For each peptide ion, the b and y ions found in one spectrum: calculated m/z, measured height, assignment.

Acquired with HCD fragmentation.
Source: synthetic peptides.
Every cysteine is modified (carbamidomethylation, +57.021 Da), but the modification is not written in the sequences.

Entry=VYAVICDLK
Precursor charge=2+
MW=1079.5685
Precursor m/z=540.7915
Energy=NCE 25
# Product m/z  abundance  ion
147.11  2  y1
260.20  4  y2
263.14  43  b2
334.18  23  b3
375.22  2  y3
409.73  1  y7^2
433.24  5  b4
491.26  6  y8^2
535.25  10  y4
546.33  1  b5
648.34  29  y5
747.41  26  y6
818.44  100  y7
981.51  15  y8

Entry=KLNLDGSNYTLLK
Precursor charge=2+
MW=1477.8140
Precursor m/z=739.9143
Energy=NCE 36
# Product m/z  abundance  ion
147.11  100  y1
242.19  35  b2
260.20  93  y2
356.23  15  b3
373.28  33  y3
469.31  17  b4
474.33  26  y4
503.25  13  b9^2
553.78  11  b10^2
584.34  30  b5
637.39  15  y5
641.36  7  b6
728.39  13  b7
838.47  4  y7
842.44  61  b8
895.49  30  y8
1005.50  28  b9
1010.52  37  y9
1106.55  37  b10
1123.60  13  y10
1219.63  22  b11
1237.64  22  y11
1350.73  11  y12

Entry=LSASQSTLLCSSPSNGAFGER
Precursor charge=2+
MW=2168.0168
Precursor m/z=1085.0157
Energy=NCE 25
# Product m/z  abundance  ion
175.12  5  y1
359.19  3  b4
361.18  18  y3
487.25  5  b5
508.25  15  y4
574.28  3  b6
636.31  16  y6
750.35  8  y7
788.41  17  b8
901.50  20  b9
905.92  5  y17^2
934.44  85  y9
949.44  6  y18^2
984.96  5  y19^2
1021.47  35  y10
1061.53  9  b10
1108.50  51  y11
1235.59  5  b12
1268.53  100  y12
1381.62  77  y13
1494.70  30  y14
1533.72  9  b15
1595.75  19  y15
1682.78  27  y16

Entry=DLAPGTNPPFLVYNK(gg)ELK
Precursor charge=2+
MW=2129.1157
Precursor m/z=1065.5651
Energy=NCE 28
# Product m/z  abundance  ion
147.11  1  y1
229.12  10  b2
260.20  3  y2
300.16  5  b3
389.24  1  y3
555.28  2  b6
631.38  1  y4
669.32  8  b7
682.88  2  y10^2
731.41  34  y11^2
745.42  5  y5
766.37  2  b8
788.43  3  y12^2
908.48  14  y6
915.99  100  y15^2
951.51  12  y16^2
1007.55  8  y7
1120.64  5  y8
1267.70  4  y9
1364.76  13  y10
1385.71  1  b13
1461.81  54  y11
1575.85  6  y12
1733.92  1  y14
1830.97  2  y15

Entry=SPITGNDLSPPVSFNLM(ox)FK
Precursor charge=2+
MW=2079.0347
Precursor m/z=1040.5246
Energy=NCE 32
# Product m/z  abundance  ion
147.11  3  y1
185.09  29  b2
294.18  26  y2
298.18  24  b3
399.22  22  b4
441.22  15  y3
456.25  6  b5
549.79  2  y9^2
554.30  7  y4
570.29  8  b6
685.32  24  b7
798.40  11  b8
815.41  9  y6
841.42  2  y15^2
885.43  15  b9
902.44  25  y7
982.48  2  b10
1001.51  2  y8
1098.57  13  y9
1178.61  8  b12
1195.62  100  y10
1265.64  3  b13
1282.65  27  y11
1395.73  7  y12
1510.76  4  y13
1624.80  2  y14
1681.83  4  y15
1782.87  2  y16

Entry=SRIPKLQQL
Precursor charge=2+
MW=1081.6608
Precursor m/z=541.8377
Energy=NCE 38
# Product m/z  abundance  ion
132.10  23  y1
244.14  71  b2
260.16  22  y2
291.69  7  b5^2
348.23  16  b6^2
357.22  95  b3
388.22  6  y3
412.26  19  b7^2
454.28  30  b4
476.29  10  b8^2
582.37  100  b5
695.46  62  b6
726.45  13  y6
823.51  64  b7

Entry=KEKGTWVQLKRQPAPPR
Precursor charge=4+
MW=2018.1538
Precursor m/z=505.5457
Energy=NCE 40
# Product m/z  abundance  ion
136.59  2  y2^2
175.12  59  y1
258.14  3  b2
269.16  3  y5^2
272.17  58  y2
365.70  3  b6^2
369.22  39  y3
430.60  2  y11^3
440.26  6  y4
475.29  26  y8^2
531.83  50  y9^2
537.31  35  y5
544.31  6  b5
545.31  3  y14^3
588.01  4  y15^3
595.86  100  y10^2
645.39  46  y11^2
665.37  14  y6
730.39  9  b6
738.43  13  y12^2
788.96  5  y13^2
817.47  20  y14^2
829.46  4  b7